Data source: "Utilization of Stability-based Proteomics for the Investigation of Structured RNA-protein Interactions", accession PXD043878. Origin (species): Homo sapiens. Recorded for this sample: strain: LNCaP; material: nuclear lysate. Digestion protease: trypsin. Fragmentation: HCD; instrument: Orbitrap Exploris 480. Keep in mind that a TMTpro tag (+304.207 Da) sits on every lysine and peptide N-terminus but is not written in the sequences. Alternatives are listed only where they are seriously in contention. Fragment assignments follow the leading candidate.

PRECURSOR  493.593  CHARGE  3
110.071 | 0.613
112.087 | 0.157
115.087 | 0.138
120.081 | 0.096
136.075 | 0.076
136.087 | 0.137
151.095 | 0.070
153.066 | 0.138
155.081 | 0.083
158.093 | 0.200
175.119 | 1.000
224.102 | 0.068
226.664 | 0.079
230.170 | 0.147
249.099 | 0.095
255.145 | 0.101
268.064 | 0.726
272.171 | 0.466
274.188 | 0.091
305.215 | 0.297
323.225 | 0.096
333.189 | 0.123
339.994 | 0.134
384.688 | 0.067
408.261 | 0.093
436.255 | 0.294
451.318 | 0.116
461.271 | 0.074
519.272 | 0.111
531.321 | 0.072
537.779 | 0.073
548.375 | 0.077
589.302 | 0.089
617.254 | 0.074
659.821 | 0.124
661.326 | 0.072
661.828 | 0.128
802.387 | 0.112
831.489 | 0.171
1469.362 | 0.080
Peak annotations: [(175.119, "y1+"), (274.188, "y2+"), (519.272, "y4+"), (802.387, "y7+"), (537.779, "b7++"), (158.093, "y1-NH3+"), (531.321, "b2-NH3+"), (112.087, "imm R-NH3"), (305.215, "whole tag")]
Rank 1: SREGPENMVR
Certainty: confident, 99%
Modifications: only the fixed ones | Molecular formula: C54[13C]7H104N18[15N]2O20S | Share of listed intensity explained: 30% | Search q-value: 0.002 | Species: Homo sapiens | Stretches of unproven order: S1-E3, G4-E6